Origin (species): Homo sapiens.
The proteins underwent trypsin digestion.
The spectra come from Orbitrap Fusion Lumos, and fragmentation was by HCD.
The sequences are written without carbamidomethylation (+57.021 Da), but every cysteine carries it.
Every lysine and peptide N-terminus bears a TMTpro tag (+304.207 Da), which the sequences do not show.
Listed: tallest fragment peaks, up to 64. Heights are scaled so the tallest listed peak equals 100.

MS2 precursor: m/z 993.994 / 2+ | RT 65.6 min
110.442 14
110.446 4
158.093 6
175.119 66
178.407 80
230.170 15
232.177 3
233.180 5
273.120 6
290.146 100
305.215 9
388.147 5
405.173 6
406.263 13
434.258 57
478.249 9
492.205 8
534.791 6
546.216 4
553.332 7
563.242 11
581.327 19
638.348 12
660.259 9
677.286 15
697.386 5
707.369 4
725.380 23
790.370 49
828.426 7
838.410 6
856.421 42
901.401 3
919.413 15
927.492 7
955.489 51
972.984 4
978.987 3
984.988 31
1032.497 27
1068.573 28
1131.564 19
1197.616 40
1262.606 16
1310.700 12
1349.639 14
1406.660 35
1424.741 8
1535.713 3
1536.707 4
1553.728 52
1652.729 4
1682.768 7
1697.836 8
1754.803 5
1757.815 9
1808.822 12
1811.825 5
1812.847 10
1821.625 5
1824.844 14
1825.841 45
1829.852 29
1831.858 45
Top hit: EFGSMVLELNASDDR
Match probability: 99%
Other possibilities: none
Chemical formula: C78[13C]7H136N20[15N]2O30S; Bonds covered: 14 of 14; Species: Homo sapiens; Precursor neutral mass: 1985.973 Da; Order taken from the database: none
Fragment assignments:
110.442 14 unknown
110.446 4 unknown
158.093 6 y1-NH3+
175.119 66 y1+
178.407 80 unknown
230.170 15 unknown
232.177 3 unknown
233.180 5 unknown
273.120 6 y2-NH3+
290.146 100 y2+
305.215 9 intact tag
388.147 5 y3-NH3+
405.173 6 y3+
406.263 13 a1+
434.258 57 b1+
478.249 9 unknown
492.205 8 y4+
534.791 6 unknown
546.216 4 y5-NH3+
553.332 7 a2+
563.242 11 y5+
581.327 19 b2+
638.348 12 b3+
660.259 9 y6-NH3+
677.286 15 y6+
697.386 5 a4+
707.369 4 b4-H2O+
725.380 23 b4+
790.370 49 y7+
828.426 7 a5+
838.410 6 b5-H2O+
856.421 42 b5+
901.401 3 y8-H2O+
919.413 15 y8+
927.492 7 a6+
955.489 51 b6+
972.984 4 unknown
978.987 3 unknown
984.988 31 precursor-H2O++
1032.497 27 y9+
1068.573 28 b7+
1131.564 19 y10+
1197.616 40 b8+
1262.606 16 y11+
1310.700 12 b9+
1349.639 14 y12+
1406.660 35 y13+
1424.741 8 b10+
1535.713 3 y14-H2O+
1536.707 4 y14-NH3+
1553.728 52 y14+
1652.729 4 unknown
1682.768 7 unknown
1697.836 8 b13+
1754.803 5 unknown
1757.815 9 unknown
1808.822 12 unknown
1811.825 5 unknown
1812.847 10 unknown
1821.625 5 unknown
1824.844 14 unknown
1825.841 45 unknown
1829.852 29 unknown
1831.858 45 unknown